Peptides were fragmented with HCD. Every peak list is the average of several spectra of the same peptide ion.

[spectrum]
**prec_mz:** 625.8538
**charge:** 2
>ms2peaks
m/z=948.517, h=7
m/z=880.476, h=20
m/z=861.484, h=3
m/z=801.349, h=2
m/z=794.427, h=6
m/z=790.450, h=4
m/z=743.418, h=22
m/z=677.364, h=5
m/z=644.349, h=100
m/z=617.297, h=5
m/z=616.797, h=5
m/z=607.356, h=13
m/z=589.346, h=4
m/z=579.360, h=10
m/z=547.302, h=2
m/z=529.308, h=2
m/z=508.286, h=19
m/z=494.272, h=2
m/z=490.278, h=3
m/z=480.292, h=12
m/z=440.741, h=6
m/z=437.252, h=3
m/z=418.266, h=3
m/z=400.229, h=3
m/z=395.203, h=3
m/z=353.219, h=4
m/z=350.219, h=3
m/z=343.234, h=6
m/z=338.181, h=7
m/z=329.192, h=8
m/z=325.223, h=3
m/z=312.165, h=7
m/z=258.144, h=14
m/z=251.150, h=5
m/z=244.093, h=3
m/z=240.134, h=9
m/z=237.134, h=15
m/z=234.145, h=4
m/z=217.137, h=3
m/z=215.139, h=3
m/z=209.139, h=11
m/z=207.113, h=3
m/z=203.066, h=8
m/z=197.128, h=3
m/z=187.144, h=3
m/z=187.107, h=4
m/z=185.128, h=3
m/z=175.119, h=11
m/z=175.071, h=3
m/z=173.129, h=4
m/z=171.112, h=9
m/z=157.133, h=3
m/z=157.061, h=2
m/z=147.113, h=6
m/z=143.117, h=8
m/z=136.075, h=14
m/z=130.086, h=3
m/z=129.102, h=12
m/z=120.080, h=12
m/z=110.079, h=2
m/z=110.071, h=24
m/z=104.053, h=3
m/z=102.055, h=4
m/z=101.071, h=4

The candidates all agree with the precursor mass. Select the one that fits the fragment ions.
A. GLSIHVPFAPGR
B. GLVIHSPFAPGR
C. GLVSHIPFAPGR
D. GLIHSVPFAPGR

GLSIHVPFAPGR (A). Counting the matched b and y ions gives 12 for A, 7 for B, 8 for C and 9 for D.

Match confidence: almost certain
Marked peaks: 110.071 imm. H, 120.080 imm. F, 143.117 a2, 171.112 b2, 175.119 y1, 197.128 int(VP), 209.139 int(HV-CO), 237.134 int(HV), 240.134 b3-H2O, 251.150 int(IH), 258.144 b3, 312.165 y3-NH3, 329.192 y3, 338.181 int(SIH), 350.219 int(IHV), 353.219 b4-H2O, 400.229 y4, 437.252 int(SIHV), 440.741 y8^2, 480.292 a5, 490.278 b5-H2O, 508.286 b5, 547.302 y5, 579.360 a6, 589.346 b6-H2O, 607.356 b6, 644.349 y6, 743.418 y7, 880.476 y8